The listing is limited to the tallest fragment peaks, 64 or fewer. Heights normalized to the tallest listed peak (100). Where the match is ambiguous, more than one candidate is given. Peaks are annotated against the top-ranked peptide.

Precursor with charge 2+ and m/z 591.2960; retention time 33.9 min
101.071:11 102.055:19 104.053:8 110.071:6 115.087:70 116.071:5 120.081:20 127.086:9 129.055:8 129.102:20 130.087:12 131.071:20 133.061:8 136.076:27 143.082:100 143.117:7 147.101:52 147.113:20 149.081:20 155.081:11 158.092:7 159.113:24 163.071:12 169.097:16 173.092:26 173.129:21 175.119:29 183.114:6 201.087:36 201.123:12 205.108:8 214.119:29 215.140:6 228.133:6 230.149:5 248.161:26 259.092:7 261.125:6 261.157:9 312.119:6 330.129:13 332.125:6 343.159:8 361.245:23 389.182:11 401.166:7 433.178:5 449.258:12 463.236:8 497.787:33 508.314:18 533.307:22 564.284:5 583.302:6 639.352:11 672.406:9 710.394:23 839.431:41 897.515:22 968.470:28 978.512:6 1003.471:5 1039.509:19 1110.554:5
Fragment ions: y1 +K = 147.11, y2 +T = 248.16, y3 +L = 361.25, y4 +F = 508.31, y5 +M = 639.35, y6 +A = 710.39, y7 +E = 839.43, y8 +E = 968.47, y9 +A = 1039.51, y10 +A = 1110.55, b2 +AA = 143.08, b3 +A = 214.12, b4 +E = 343.16, y1-H2O = 129.10, y1-NH3 = 130.09, y2-H2O = 230.15, a2 = 115.09, internal AE-CO = 173.09, internal AE = 201.09, internal LT = 215.14, internal EE = 259.09, internal AEE-H2O = 312.12, internal AEE = 330.13, internal EAM = 332.13, internal AAEE = 401.17, internal AMFL = 463.24, imm E = 102.06, imm M = 104.05, imm F = 120.08
Likeliest peptide: AAAEEAMFLTK, probability 99%
Molecular formula: C52H84N12O17S
Monoisotopic mass: 1180.5798 Da
Error: -2.0 ppm
Specificity: one end was not made by the enzyme

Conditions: Digestion was done with trypsin. Fragmentation: HCD; instrument: Q Exactive HF.